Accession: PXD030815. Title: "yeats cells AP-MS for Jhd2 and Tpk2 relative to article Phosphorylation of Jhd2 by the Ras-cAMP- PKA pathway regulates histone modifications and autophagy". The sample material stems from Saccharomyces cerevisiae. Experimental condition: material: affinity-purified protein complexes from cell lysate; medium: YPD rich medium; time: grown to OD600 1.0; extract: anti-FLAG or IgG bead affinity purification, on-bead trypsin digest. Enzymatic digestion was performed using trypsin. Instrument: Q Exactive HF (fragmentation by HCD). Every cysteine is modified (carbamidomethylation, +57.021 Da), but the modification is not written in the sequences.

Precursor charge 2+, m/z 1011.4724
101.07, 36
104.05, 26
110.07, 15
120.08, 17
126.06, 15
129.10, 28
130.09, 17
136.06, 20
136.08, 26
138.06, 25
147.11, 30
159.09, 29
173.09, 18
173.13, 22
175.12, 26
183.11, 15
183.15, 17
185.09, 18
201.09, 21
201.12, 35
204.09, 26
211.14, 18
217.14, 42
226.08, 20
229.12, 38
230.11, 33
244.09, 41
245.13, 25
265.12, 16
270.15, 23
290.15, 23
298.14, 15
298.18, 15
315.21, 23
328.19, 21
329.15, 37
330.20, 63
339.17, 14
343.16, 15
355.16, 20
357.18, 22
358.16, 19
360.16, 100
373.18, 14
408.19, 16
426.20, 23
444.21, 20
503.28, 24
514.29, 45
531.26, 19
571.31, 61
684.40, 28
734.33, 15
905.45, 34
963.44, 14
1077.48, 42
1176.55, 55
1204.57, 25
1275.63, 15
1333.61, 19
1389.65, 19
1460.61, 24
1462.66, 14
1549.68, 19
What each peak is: 175.12 [y1+]; 290.15 [y2+]; 734.33 [y6+]; 963.44 [y8+]; 1077.48 [y9+]; 1176.55 [y10+]; 1389.65 [y12+]; 229.12 [b2+]; 358.16 [b3+]; 201.12 [a2+]; 101.07 [immonium Q]; 120.08 [immonium F]
Putative peptide: LDEFQNVVNTQSLEDDR 99%
Modified residues: none
Elemental formula: C84H132N24O34
Calculated monoisotopic mass: 2020.9338 Da
Explained intensity: 20%
Bonds covered: 9 of 16
Organism: Saccharomyces cerevisiae
Order not fixed by the main ion series: L1-D2, F4-Q5, N6-V7, T10-Q11, S12-D15